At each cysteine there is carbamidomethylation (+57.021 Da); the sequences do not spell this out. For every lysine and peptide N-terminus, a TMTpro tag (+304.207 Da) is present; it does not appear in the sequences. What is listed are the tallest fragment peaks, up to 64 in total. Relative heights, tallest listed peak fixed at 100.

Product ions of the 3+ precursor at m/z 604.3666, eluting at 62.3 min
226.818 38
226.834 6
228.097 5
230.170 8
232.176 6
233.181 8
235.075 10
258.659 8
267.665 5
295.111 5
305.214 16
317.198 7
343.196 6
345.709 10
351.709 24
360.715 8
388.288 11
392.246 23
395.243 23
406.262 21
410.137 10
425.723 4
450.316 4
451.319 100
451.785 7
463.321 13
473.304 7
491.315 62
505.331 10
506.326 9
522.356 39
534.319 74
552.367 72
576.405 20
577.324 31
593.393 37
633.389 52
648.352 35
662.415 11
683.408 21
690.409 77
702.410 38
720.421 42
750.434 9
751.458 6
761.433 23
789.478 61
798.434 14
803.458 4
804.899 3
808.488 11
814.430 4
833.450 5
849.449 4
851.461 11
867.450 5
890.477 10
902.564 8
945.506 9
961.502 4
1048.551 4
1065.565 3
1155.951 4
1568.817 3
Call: SAGGIVLTGSAAAK
How sure: high, 99%
Runners-up: nothing close
Mods: only the fixed ones | Elemental formula: C67[13C]14H141N17[15N]4O24 | Precursor mass error: -1.6 ppm | Explained intensity: 35% | Cleavages seen: 10 of 13 | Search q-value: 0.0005 | Stretches of unproven order: A2-G4, S10-A11
Annotation: 451.319 y1 | 690.409 b5 | 789.478 b6 | 522.356 y2 | 593.393 y3 | 577.324 b4 | 392.246 b1 | 305.214 tag ion | 808.488 y6 | 662.415 a5 | 505.331 y2-NH3 | 902.564 b7 | 751.458 y5
Probable co-eluting peptide: TQVSM[+15.9949]FDMTK (3+), giving 534.319 b2 | 552.367 y2 | 633.389 b3 | 683.408 y3 | 720.421 b4 | 798.434 y4 | 867.450 b5 | 945.506 y5

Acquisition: The peptides result from digestion with trypsin. Run on Orbitrap Fusion Lumos.